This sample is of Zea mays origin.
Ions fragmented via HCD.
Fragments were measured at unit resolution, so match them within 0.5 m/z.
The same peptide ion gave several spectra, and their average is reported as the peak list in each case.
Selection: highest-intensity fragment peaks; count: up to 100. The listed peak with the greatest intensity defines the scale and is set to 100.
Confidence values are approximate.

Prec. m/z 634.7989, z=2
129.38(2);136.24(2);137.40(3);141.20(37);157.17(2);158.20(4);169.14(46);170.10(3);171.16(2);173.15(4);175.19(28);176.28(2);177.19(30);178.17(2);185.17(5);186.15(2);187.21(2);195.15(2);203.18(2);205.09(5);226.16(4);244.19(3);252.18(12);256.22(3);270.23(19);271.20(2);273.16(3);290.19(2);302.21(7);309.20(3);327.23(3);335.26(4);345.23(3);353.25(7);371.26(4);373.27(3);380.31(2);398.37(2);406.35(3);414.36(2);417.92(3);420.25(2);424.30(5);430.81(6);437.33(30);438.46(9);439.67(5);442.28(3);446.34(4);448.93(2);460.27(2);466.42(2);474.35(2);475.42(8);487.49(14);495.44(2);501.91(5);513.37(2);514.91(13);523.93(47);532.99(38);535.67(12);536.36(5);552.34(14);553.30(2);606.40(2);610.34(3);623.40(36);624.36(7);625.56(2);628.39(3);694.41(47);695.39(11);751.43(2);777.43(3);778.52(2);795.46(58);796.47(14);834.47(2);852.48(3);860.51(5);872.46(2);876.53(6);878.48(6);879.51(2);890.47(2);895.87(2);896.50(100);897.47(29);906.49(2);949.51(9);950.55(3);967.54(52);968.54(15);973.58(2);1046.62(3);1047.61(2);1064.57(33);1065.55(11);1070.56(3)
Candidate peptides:
1) GFPATTAADFDR - 99%
PTMs: none | Formula: C56H81N15O19 | Calculated mass: 1267.5833 Da
Labelled peaks: y_1-NH3 = 158.20, y_1 = 175.19, a_2 = 177.19, b_2-H2O = 187.21, b_2 = 205.09, y_2-NH3 = 273.16, y_2 = 290.19, b_3 = 302.21, a_4 = 345.23, b_4 = 373.27, y_3-NH3 = 420.25, y_3 = 437.33, y_3 isotope = 438.46, a_5 = 446.34, b_5 = 474.35, y_10++ = 532.99, y_4 = 552.34, y_4 isotope = 553.30, y_5 = 623.40, y_5 isotope = 624.36, b_7-H2O = 628.39, y_6 = 694.41, y_6 isotope = 695.39, y_7-H2O = 777.43, y_7 = 795.46, y_7 isotope = 796.47, y_8-H2O = 878.48, y_8 = 896.50, y_8 isotope = 897.47, y_9-H2O = 949.51, y_9 = 967.54, y_9 isotope = 968.54, y_10-H2O = 1046.62, y_10 = 1064.57, y_10 isotope = 1065.55